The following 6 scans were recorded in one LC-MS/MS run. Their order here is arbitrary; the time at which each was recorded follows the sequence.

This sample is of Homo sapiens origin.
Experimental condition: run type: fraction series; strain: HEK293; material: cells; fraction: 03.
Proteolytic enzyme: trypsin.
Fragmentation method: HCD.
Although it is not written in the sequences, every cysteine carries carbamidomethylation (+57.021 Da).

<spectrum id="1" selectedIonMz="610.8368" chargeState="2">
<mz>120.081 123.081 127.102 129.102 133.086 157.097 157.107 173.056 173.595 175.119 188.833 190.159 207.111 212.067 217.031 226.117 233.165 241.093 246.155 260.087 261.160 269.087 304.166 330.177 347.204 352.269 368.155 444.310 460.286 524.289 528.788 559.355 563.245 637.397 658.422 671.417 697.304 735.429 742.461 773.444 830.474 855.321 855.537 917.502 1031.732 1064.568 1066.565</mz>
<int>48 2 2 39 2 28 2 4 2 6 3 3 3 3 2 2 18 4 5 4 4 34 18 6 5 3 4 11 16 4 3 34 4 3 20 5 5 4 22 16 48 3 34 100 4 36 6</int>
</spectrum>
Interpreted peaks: y1 +R 175.119 | y2 +A 246.155 | y3 +T 347.204 | y4 +L 460.286 | y5 +V 559.355 | y6 +V 658.422 | y7 +D 773.444 | y8 +G 830.474 | y9 +S 917.502 | y10 +F 1064.568 | b1 +(+43.01)-L 157.097 | b2 +F 304.166 | b5 +SGD 563.245 | y1-H2O 157.107 | y3-NH3 330.177 | a1 129.102 | GD internal 173.056 | SGD internal 260.087 | imm(F) 120.081
ID: (+43.01)-LFSGDVVLTAR
Confidence: 99%
tR = 32.2 min

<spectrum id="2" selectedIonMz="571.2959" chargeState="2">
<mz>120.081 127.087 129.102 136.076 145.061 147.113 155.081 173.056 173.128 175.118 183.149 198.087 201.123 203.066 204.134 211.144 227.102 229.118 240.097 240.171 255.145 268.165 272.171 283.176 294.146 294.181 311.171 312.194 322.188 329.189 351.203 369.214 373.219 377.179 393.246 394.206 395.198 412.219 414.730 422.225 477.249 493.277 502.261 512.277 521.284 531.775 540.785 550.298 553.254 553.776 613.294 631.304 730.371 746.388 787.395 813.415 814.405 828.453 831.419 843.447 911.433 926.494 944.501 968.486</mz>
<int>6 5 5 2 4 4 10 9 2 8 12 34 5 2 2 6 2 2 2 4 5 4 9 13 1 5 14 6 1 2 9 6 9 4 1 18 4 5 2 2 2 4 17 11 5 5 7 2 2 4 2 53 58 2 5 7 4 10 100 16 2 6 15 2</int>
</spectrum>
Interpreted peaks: y1 +R 175.118 | y2 +P 272.171 | y3 +T 373.219 | y4 +E 502.261 | y5 +E 631.304 | y6 +V 730.371 | y7 +T 831.419 | y8 +L 944.501 | y9^2 +P 521.284 | b2 +(+43.01)-GP 198.087 | b3 +L 311.171 | b4 +T 412.219 | y2-NH3 255.145 | y5-H2O 613.294 | y7-H2O 813.415 | y8-H2O 926.494 | y9-H2O^2 512.277 | b4-H2O 394.206 | b5-H2O 493.277 | a3 283.176 | TV-CO internal 173.128 | PL-CO internal 183.149 | TV internal 201.123 | PL internal 211.144 | VE internal 229.118
ID: (+43.01)-GPLTVEETPR
Confidence: 99%
tR = 20.1 min

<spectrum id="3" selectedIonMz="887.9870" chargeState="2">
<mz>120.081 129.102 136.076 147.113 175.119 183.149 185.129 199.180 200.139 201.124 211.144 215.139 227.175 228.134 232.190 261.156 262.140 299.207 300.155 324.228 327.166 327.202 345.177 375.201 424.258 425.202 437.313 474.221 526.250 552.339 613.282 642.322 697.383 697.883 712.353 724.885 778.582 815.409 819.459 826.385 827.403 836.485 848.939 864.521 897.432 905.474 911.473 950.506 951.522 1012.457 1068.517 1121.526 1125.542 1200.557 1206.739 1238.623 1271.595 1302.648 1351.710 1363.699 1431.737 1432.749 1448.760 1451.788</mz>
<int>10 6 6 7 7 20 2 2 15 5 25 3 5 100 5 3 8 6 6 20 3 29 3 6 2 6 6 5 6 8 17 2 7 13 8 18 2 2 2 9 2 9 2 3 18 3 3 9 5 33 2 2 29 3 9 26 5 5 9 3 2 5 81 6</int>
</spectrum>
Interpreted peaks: y1 +K 147.113 | y2 +D 262.140 | y3 +Y 425.202 | y4 +T 526.250 | y5 +S 613.282 | y6 +V 712.353 | y8 +AN 897.432 | y9 +D 1012.457 | y10 +L 1125.542 | y11 +L 1238.623 | y12 +I 1351.710 | y13 +P 1448.760 | y13^2 724.885 | b2 +(+43.01)-AI 228.134 | b3 +V 327.202 | b4 +P 424.258 | y1-H2O 129.102 | y13-NH3 1431.737 | a2 200.139 | a3 299.207 | PI-CO internal 183.149 | IL-CO internal 199.180 | PI internal 211.144 | IL internal 227.175 | LDA internal 300.155 | PIL internal 324.228 | PILL internal 437.313 | PILLD internal 552.339 | imm(Y) 136.076
ID: (+43.01)-AIVPILLDANVSTYDK
Confidence: 99%
tR = 35.3 min

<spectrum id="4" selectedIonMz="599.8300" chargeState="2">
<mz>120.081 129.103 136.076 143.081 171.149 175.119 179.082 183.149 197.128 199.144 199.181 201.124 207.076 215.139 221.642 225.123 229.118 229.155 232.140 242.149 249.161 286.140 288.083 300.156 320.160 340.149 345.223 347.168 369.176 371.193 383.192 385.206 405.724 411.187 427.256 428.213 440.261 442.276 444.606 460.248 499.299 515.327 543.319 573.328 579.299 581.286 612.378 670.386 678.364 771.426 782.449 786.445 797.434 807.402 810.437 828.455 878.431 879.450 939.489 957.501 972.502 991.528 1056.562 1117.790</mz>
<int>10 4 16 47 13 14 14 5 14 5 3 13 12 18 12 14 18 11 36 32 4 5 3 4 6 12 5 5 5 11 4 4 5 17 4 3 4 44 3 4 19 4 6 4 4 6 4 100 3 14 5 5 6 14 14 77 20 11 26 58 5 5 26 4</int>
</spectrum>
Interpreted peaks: y1 +R 175.119 | y2 +G 232.140 | y3 +D 347.168 | y4 +I 460.248 | y5 +L 573.328 | y6 +P 670.386 | y7 +T 771.426 | y8 +G 828.455 | y9 +E 957.501 | y10 +V 1056.562 | b1 +(+43.01)-V 143.081 | b2 +V 242.149 | b3 +E 371.193 | b4 +G 428.213 | y8-H2O 810.437 | y8-H2O^2 405.724 | y9-H2O 939.489 | VE-CO internal 201.124 | VE internal 229.118 | VEG internal 286.140
ID: (+43.01)-VVEGTPLIDGR
Confidence: 90%
tR = 26.4 min

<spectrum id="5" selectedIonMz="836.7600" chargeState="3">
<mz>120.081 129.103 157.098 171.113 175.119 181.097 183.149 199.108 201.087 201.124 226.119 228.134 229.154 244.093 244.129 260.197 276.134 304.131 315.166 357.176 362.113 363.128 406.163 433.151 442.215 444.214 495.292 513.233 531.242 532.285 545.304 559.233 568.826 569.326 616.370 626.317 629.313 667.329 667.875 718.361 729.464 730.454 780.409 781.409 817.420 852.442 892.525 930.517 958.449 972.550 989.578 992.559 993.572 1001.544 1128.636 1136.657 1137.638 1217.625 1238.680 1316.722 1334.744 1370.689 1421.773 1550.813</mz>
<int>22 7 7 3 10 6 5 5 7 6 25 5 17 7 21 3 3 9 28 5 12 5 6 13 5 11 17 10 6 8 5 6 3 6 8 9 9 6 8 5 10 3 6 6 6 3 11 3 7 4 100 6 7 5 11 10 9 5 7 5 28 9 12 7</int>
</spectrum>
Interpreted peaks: y1 +R 175.119 | y5 616.370 | y6 +L 729.464 | y7 +Y 892.525 | y8 +P 989.578 | y8^2 495.292 | y9 +F 1136.657 | y9^2 568.826 | y11 +PT 1334.744 | y11^2 667.875 | y12 +S 1421.773 | y13 +E 1550.813 | b2 +(+43.01)-SL 244.129 | b3 +A 315.166 | b4 +E 444.214 | b5 +S 531.242 | b9 958.449 | y8-NH3 972.550 | y11-H2O 1316.722 | b2-H2O 226.119 | b5-H2O 513.233 | b6-H2O 626.317 | PT-CO internal 171.113 | PT-H2O internal 181.097 | PT internal 199.108 | AE internal 201.087 | SL internal 201.124 | LN internal 228.134 | DQ internal 244.093 | LDQ internal 357.176 | imm(F) 120.081
ID: (+43.01)-SLAESLDQAESPTFPYLNTLLR
Confidence: 99%
tR = 35.5 min

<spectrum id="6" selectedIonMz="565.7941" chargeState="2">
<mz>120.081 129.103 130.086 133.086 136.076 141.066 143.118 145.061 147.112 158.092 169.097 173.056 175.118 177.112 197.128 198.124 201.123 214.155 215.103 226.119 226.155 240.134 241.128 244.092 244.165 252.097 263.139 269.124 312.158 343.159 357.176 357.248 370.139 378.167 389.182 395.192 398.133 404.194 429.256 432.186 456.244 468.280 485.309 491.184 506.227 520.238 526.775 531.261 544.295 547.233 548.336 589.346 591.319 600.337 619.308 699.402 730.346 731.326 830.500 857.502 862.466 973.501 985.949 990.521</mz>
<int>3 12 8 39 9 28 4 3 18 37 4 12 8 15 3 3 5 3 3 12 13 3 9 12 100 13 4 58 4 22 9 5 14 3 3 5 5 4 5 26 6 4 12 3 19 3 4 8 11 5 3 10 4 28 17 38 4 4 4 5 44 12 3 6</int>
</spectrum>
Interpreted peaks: y1 +K 147.112 | y2 +P 244.165 | y3 +I 357.248 | y4 +Q 485.309 | y5 +D 600.337 | y6 +V 699.402 | y7 +Y 862.466 | y8 +Q 990.521 | b1 +(+43.01)-P 141.066 | b2 +Q 269.124 | b3 +Y 432.186 | b4 +V 531.261 | y1-H2O 129.103 | y1-NH3 130.086 | y2-H2O 226.155 | y4-NH3 468.280 | y8-NH3 973.501 | b2-NH3 252.097 | a2 241.128 | a3 404.194 | VD internal 215.103 | DQ internal 244.092 | YV internal 263.139 | VDQ internal 343.159 | DQI internal 357.176 | YVD internal 378.167 | VDQI internal 456.244 | QYVD internal 506.227 | imm(Y) 136.076
ID: (+43.01)-PQYVDQIPK
Confidence: 99%
tR = 22.7 min